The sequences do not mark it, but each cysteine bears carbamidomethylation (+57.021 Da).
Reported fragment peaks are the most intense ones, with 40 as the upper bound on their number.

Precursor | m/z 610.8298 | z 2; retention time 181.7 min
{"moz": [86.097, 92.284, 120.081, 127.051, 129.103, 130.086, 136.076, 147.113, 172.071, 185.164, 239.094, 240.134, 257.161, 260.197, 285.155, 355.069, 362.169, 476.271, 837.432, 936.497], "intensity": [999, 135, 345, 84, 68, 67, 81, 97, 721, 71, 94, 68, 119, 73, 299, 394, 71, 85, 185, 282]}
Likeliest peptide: GNIVDFVTDLK 0.99
Formula: C55H89N13O18 | Theoretical neutral mass: 1219.6449 Da | Protein match: CENP-V/GFA domain-containing protein (THAPSDRAFT_4783, B8C0A2) | Observed mass: 1219.645 Da
Peak labels: 86.097 is imm L/I, 120.081 is imm F, 129.103 is y1-H2O, 130.086 is y1-NH3, 147.113 is y1, 172.071 is b2, 257.161 is a3, 260.197 is y2, 285.155 is b3, 362.169 is int(VDF), 476.271 is y4, 837.432 is y7, 936.497 is y8

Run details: Sample details: organism: Thalassiosira pseudonana; strain: CCMP1335; material: whole cells; treatment: zinc added (no cobalt); time: log phase; medium: EDTA-buffered trace metal seawater medium. The protease used was trypsin. Instrument = Q Exactive.